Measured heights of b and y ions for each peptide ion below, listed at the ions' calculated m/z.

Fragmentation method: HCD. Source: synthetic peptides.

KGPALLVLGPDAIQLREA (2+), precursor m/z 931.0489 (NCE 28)
<pre>
186.124 = 2.0 <b2>
354.214 = 8.5 <b4>
375.199 = 5.0 <y3>
467.298 = 30.6 <b5>
488.283 = 4.6 <y4>
566.840 = 1.3 <b12²⁺>
580.382 = 36.0 <b6>
616.341 = 7.3 <y5>
679.450 = 45.9 <b7>
687.411 = 1.1 <b14²⁺>
729.425 = 3.6 <y6>
792.534 = 57.6 <b8>
800.462 = 35.7 <y7>
822.004 = 5.3 <b16²⁺>
838.491 = 8.5 <y16²⁺>
849.556 = 23.8 <b9>
867.001 = 9.7 <y17²⁺>
886.525 = 9.0 <b17²⁺>
915.489 = 2.1 <y8>
1012.542 = 38.5 <y9>
1061.635 = 11.3 <b11>
1069.564 = 100.0 <y10>
1132.672 = 1.9 <b12>
1182.648 = 55.7 <y11>
1245.757 = 3.2 <b13>
1281.716 = 27.7 <y12>
1394.800 = 14.5 <y13>
1507.884 = 1.5 <y14>
</pre>

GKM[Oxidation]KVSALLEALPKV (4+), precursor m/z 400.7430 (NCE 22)
<pre>
118.086 = 1.8 <y1>
172.121 = 3.9 <y3²⁺>
186.124 = 3.1 <b2>
228.663 = 3.5 <y4²⁺>
246.181 = 8.0 <y2>
264.181 = 1.7 <y5²⁺>
343.234 = 100.0 <y3>
359.699 = 2.6 <b7²⁺>
385.245 = 1.1 <y7²⁺>
416.241 = 40.9 <b8²⁺>
452.264 = 1.5 <b13³⁺>
456.318 = 12.6 <y4>
461.254 = 1.1 <b4>
472.784 = 36.9 <b9²⁺>
527.355 = 21.1 <y5>
537.305 = 40.5 <b10²⁺>
560.323 = 2.0 <b5>
572.823 = 55.6 <b11²⁺>
629.365 = 1.2 <b12²⁺>
647.354 = 1.4 <b6>
656.398 = 5.7 <y6>
718.392 = 2.1 <b7>
831.476 = 5.3 <b8>
944.560 = 1.2 <b9>
</pre>

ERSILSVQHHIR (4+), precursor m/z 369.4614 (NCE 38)
<pre>
175.119 = 100.0 <y1>
213.135 = 3.7 <y3²⁺>
281.664 = 9.9 <y4²⁺>
286.151 = 23.1 <b2>
288.203 = 22.0 <y2>
373.183 = 46.2 <b3>
393.229 = 3.0 <b7²⁺>
395.228 = 2.3 <y6²⁺>
425.262 = 42.8 <y3>
438.744 = 5.9 <y7²⁺>
486.267 = 40.5 <b4>
495.286 = 1.6 <y8²⁺>
562.321 = 36.8 <y4>
599.351 = 3.0 <b5>
690.379 = 26.0 <y5>
789.448 = 3.1 <y6>
876.480 = 2.8 <y7>
</pre>

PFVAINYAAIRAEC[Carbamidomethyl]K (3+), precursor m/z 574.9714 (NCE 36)
<pre>
147.113 = 9.6 <y1>
245.128 = 100.0 <b2>
307.143 = 30.3 <y2>
344.197 = 23.8 <b3>
415.234 = 17.0 <b4>
424.226 = 2.2 <y7²⁺>
436.186 = 2.0 <y3>
459.745 = 4.0 <y8²⁺>
507.223 = 7.5 <y4>
528.318 = 4.3 <b5>
541.277 = 11.3 <y9²⁺>
598.298 = 26.0 <y10²⁺>
642.361 = 5.3 <b6>
654.840 = 17.3 <y11²⁺>
663.324 = 19.5 <y5>
690.359 = 20.4 <y12²⁺>
739.893 = 7.6 <y13²⁺>
776.408 = 23.0 <y6>
813.427 = 4.5 <y14²⁺>
847.445 = 60.3 <y7>
918.483 = 80.1 <y8>
1081.546 = 44.6 <y9>
1195.589 = 62.5 <y10>
1308.673 = 9.1 <y11>
1379.710 = 10.2 <y12>
</pre>

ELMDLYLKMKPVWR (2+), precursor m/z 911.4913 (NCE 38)
<pre>
175.119 = 45.5 <y1>
243.134 = 47.6 <b2>
489.201 = 27.0 <b4>
557.319 = 66.7 <y4>
685.414 = 39.9 <y5>
816.455 = 85.5 <y6>
944.550 = 100.0 <y7>
1057.634 = 71.0 <y8>
1220.697 = 60.8 <y9>
1333.781 = 19.3 <y10>
1448.808 = 16.8 <y11>
1579.849 = 16.7 <y12>
</pre>

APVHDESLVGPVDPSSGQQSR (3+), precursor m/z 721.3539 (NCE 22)
<pre>
169.097 = 4.3 <b2>
175.119 = 10.7 <y1>
262.151 = 4.1 <y2>
423.707 = 83.3 <y8²⁺>
425.209 = 7.4 <b8²⁺>
474.743 = 3.3 <b9²⁺>
481.220 = 38.1 <y9²⁺>
503.254 = 10.4 <b10²⁺>
551.780 = 18.2 <b11²⁺>
575.290 = 15.7 <y5>
579.281 = 74.5 <y11²⁺>
601.314 = 17.0 <b12²⁺>
607.792 = 100.0 <y12²⁺>
649.294 = 7.9 <b6>
657.326 = 15.3 <y13²⁺>
658.828 = 44.5 <b13²⁺>
662.322 = 12.5 <y6>
707.354 = 9.1 <b14²⁺>
736.326 = 5.2 <b7>
749.354 = 15.7 <y7>
846.406 = 99.8 <y8>
849.410 = 27.3 <b8>
948.479 = 86.3 <b9>
961.433 = 51.7 <y9>
1005.500 = 45.4 <b10>
1060.502 = 7.6 <y10>
1102.553 = 8.7 <b11>
1157.555 = 6.6 <y11>
1201.621 = 11.4 <b12>
1214.576 = 10.3 <y12>
1316.648 = 23.9 <b13>
</pre>

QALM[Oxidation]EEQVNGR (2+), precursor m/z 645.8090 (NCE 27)
<pre>
175.119 = 4.0 <y1>
200.103 = 26.1 <b2>
232.140 = 24.4 <y2>
313.187 = 30.9 <b3>
346.183 = 55.0 <y3>
445.252 = 33.6 <y4>
460.222 = 6.2 <b4>
489.719 = 31.5 <y8²⁺>
546.261 = 43.2 <y9²⁺>
573.310 = 45.8 <y5>
581.780 = 5.9 <y10²⁺>
702.353 = 55.0 <y6>
718.308 = 4.8 <b6>
831.396 = 100.0 <y7>
978.431 = 49.6 <y8>
1059.478 = 4.5 <b9>
1091.515 = 39.2 <y9>
1162.552 = 6.4 <y10>
</pre>

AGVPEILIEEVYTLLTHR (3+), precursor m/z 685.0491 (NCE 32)
<pre>
129.066 = 5.9 <b2>
175.119 = 23.2 <y1>
228.134 = 18.6 <b3>
263.658 = 2.0 <y4²⁺>
312.178 = 18.1 <y2>
320.200 = 3.9 <y5²⁺>
370.724 = 9.7 <y6²⁺>
413.226 = 60.1 <y3>
452.256 = 16.3 <y7²⁺>
501.790 = 2.1 <y8²⁺>
526.310 = 72.3 <y4>
630.833 = 16.1 <y10²⁺>
639.394 = 53.6 <y5>
687.375 = 28.4 <y11²⁺>
740.441 = 80.4 <y6>
743.917 = 25.9 <y12²⁺>
800.459 = 33.3 <y13²⁺>
864.980 = 11.1 <y14²⁺>
903.505 = 100.0 <y7>
913.507 = 40.4 <y15²⁺>
1002.573 = 31.9 <y8>
1131.616 = 36.9 <y9>
1260.658 = 78.1 <y10>
1373.742 = 41.8 <y11>
1486.826 = 17.8 <y12>
1599.911 = 2.7 <y13>
</pre>

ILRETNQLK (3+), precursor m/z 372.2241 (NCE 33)
<pre>
147.113 = 73.8 <y1>
227.175 = 2.5 <b2>
260.197 = 29.5 <y2>
364.208 = 1.8 <b6²⁺>
383.277 = 3.7 <b3>
388.255 = 3.3 <y3>
428.238 = 1.4 <b7²⁺>
444.749 = 23.7 <y7²⁺>
501.291 = 100.0 <y8²⁺>
502.298 = 13.8 <y4>
512.319 = 3.3 <b4>
603.346 = 4.8 <y5>
613.367 = 5.3 <b5>
727.410 = 7.9 <b6>
732.389 = 5.9 <y6>
855.468 = 17.8 <b7>
</pre>

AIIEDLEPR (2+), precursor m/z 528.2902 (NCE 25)
<pre>
175.119 = 2.0 <y1>
185.128 = 75.8 <b2>
272.172 = 32.4 <y2>
298.213 = 20.4 <b3>
315.166 = 0.1 <y5²⁺>
379.688 = 0.8 <y6²⁺>
401.214 = 15.1 <y3>
427.255 = 5.8 <b4>
436.230 = 68.2 <y7²⁺>
492.772 = 2.5 <y8²⁺>
514.298 = 19.4 <y4>
542.282 = 5.7 <b5>
629.325 = 60.7 <y5>
655.366 = 2.2 <b6>
758.368 = 89.9 <y6>
784.409 = 1.8 <b7>
871.452 = 100.0 <y7>
984.536 = 0.6 <y8>
</pre>

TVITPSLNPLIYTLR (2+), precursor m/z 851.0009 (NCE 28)
<pre>
175.119 = 7.2 <y1>
201.123 = 54.1 <b2>
314.207 = 33.8 <b3>
415.255 = 28.2 <b4>
643.877 = 63.2 <y11²⁺>
694.401 = 28.6 <y12²⁺>
875.535 = 21.0 <y7>
989.578 = 13.5 <y8>
1286.747 = 100.0 <y11>
1387.794 = 23.4 <y12>
1500.878 = 11.9 <y13>
</pre>

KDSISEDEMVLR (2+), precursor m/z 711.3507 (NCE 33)
<pre>
175.119 = 25.4 <y1>
244.129 = 31.2 <b2>
288.203 = 7.7 <y2>
331.161 = 10.9 <b3>
387.271 = 6.2 <y3>
444.245 = 5.0 <b4>
518.312 = 12.0 <y4>
531.277 = 2.3 <b5>
647.354 = 30.6 <y5>
660.320 = 2.2 <b6>
762.381 = 22.2 <y6>
775.347 = 3.9 <b7>
891.424 = 20.6 <y7>
904.389 = 1.5 <b8>
978.456 = 100.0 <y8>
1035.430 = 2.2 <b9>
1091.540 = 19.8 <y9>
1134.498 = 3.9 <b10>
1178.572 = 56.6 <y10>
1247.582 = 2.5 <b11>
1293.599 = 58.1 <y11>
</pre>

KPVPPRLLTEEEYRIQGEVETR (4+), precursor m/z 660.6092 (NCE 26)
<pre>
175.119 = 8.0 <y1>
226.155 = 3.2 <b2>
276.167 = 14.3 <y2>
325.223 = 8.5 <b3>
518.284 = 1.4 <b13³⁺>
625.828 = 10.8 <y10²⁺>
633.320 = 1.9 <y5>
690.342 = 2.9 <y6>
690.349 = 2.9 <y11²⁺>
695.390 = 5.6 <b12²⁺>
740.054 = 2.4 <y18³⁺>
754.871 = 2.5 <y12²⁺>
772.405 = 45.3 <y19³⁺>
788.757 = 5.0 <b20³⁺>
805.427 = 23.4 <y20³⁺>
819.392 = 2.4 <y13²⁺>
822.439 = 3.1 <b21³⁺>
837.778 = 100.0 <y21³⁺>
869.916 = 2.4 <y14²⁺>
926.458 = 3.6 <y15²⁺>
</pre>

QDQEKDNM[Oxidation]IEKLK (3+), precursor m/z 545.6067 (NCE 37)
<pre>
147.113 = 100.0 <y1>
244.093 = 49.2 <b2>
260.197 = 75.4 <y2>
315.713 = 5.0 <y5²⁺>
372.151 = 5.6 <b3>
388.292 = 49.5 <y3>
389.231 = 10.2 <y6²⁺>
446.252 = 9.3 <y7²⁺>
503.766 = 6.3 <y8²⁺>
517.334 = 100.0 <y4>
567.813 = 24.4 <y9²⁺>
630.419 = 63.5 <y5>
632.334 = 20.2 <y10²⁺>
696.364 = 8.5 <y11²⁺>
744.316 = 5.3 <b6>
744.854 = 4.2 <b12²⁺>
753.877 = 9.4 <y12²⁺>
777.454 = 7.2 <y6>
891.497 = 6.6 <y7>
1006.524 = 11.9 <y8>
1134.619 = 3.0 <y9>
</pre>